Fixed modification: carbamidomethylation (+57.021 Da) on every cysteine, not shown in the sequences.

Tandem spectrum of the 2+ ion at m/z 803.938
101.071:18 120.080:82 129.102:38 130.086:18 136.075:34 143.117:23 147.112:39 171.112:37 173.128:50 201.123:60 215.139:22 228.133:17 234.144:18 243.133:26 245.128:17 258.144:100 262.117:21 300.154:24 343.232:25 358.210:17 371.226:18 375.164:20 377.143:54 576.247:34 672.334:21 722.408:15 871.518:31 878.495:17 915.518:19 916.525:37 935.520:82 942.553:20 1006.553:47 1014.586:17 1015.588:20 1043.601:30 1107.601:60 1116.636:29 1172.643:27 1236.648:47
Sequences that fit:
1. SLGLETAGGVM[Oxidation]TTLIK | high
Formula: C69H123N17O24S
Intensity explained: 64%
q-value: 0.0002
Protein match: Heat shock cognate 71 kDa protein (LOC116288647, A0A6P8HFH9)
Measured neutral mass: 1605.861 Da
Peak assignments:
101.071 18 n/a
120.080 82 n/a
129.102 38 y1-H2O
130.086 18 y1-NH3
136.075 34 n/a
143.117 23 int(LG-CO)
147.112 39 y1
171.112 37 int(LG)
173.128 50 a2
201.123 60 b2
215.139 22 int(TL)
228.133 17 n/a
234.144 18 n/a
243.133 26 int(LE)
245.128 17 n/a
258.144 100 b3
262.117 21 n/a
300.154 24 int(GLE)
343.232 25 a4
358.210 17 n/a
371.226 18 b4
375.164 20 n/a
377.143 54 n/a
576.247 34 n/a
672.334 21 n/a
722.408 15 y6
871.518 31 y9-CH4SO
878.495 17 y8
915.518 19 n/a
916.525 37 n/a
935.520 82 y9
942.553 20 y10-CH4SO
1006.553 47 y10
1014.586 17 n/a
1015.588 20 n/a
1043.601 30 y11-CH4SO
1107.601 60 y11
1116.636 29 n/a
1172.643 27 y12-CH4SO
1236.648 47 y12

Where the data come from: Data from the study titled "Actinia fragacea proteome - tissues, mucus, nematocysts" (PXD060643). Source species: Actinia fragacea. Experimental condition: extract: SDT buffer protein extract, trypsin digest. Proteolysis was carried out with trypsin. Instrument used: Q Exactive HF. Fragmentation used: HCD.